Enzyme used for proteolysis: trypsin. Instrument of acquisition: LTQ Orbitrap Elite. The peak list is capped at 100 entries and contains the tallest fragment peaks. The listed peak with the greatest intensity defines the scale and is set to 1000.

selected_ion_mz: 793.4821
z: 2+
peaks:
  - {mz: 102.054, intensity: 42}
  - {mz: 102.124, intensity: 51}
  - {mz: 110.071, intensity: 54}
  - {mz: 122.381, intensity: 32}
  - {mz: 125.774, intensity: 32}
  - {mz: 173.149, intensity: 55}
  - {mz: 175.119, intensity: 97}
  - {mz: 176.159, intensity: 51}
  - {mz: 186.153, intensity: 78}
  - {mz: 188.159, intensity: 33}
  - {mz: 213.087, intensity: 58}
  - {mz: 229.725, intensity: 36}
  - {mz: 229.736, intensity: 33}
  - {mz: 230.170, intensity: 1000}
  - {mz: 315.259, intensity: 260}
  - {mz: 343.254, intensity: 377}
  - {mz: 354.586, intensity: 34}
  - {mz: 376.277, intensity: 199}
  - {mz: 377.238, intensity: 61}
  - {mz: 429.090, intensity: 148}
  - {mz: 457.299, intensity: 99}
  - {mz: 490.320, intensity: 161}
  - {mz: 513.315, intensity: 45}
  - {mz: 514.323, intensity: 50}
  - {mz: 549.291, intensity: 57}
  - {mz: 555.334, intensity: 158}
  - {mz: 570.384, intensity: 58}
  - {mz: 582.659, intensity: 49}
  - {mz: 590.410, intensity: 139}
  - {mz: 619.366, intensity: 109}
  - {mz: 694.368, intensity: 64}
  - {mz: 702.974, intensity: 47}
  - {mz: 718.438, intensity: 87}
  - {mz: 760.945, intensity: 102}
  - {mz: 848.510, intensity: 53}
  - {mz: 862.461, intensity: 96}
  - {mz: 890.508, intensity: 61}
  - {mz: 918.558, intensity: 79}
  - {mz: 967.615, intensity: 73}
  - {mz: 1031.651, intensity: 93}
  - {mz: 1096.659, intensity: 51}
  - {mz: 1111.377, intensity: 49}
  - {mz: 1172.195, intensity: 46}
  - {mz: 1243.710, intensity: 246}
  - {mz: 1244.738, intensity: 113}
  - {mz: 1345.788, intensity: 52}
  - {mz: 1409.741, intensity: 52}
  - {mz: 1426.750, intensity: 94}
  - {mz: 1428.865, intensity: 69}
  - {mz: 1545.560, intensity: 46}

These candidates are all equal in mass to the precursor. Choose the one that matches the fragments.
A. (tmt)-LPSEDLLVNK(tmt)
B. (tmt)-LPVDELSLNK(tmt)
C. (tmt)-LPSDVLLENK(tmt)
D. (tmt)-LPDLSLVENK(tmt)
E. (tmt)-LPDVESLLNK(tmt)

It is D, (tmt)-LPDLSLVENK(tmt). Matched b and y ions stand at 5 for A, 5 for B, 7 for C, 10 for D and 6 for E.

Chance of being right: 99%
Fragment annotation:
mz,ion
376.277,y1
490.320,y2
619.366,y3
718.438,y4
918.558,y6
1031.651,y7
1243.710,y9
343.254,b1
555.334,b3
967.615,b7
1096.659,b8
315.259,a1
102.054,Imm-E
230.170,cleaved tag